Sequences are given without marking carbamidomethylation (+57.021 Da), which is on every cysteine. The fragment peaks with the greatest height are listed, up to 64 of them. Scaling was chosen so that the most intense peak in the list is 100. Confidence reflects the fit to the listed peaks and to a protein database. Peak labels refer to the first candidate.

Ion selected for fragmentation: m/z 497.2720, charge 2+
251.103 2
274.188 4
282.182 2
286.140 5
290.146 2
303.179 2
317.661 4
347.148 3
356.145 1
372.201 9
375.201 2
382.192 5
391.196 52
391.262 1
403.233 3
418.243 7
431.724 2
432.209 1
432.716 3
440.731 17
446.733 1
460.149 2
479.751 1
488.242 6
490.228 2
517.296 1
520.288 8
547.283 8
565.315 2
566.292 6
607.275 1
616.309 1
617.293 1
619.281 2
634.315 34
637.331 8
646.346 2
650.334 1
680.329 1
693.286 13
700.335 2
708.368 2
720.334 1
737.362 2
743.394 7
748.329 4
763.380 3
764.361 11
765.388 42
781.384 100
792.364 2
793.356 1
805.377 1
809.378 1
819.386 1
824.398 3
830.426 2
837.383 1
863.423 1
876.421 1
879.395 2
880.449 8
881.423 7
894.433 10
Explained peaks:
ion	m/z
y2 +DR	290.146
y3 +K	418.243
y4 +E	547.283
y5 +S	634.315
y5²⁺	317.661
y6 +F	781.384
y6²⁺	391.196
y7 +V	880.449
y7²⁺	440.731
y5-H2O	616.309
y5-NH3	617.293
y6-H2O	763.380
y6-NH3	764.361
y6-H2O²⁺	382.192
y7-NH3	863.423
y7-H2O²⁺	431.724
ID: LVFSEKDR, probability 0.99
Modified residues: none
Formula: C44H72N12O14
Calculated mass: 992.5291 Da
Mass error: +0.4 ppm
Matched intensity: 58%
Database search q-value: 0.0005
Protein's organism: Myxococcus xanthus
Order not fixed by the main ion series: D7-R8

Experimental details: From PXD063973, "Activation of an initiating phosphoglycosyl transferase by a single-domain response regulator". The sample comes from Myxococcus xanthus DK 1622. Conditions of this sample: strain: DK1622 background; material: cells. The peptides come from proteins digested with trypsin. Fragmentation was carried out by HCD, with Orbitrap Exploris 480 as the instrument.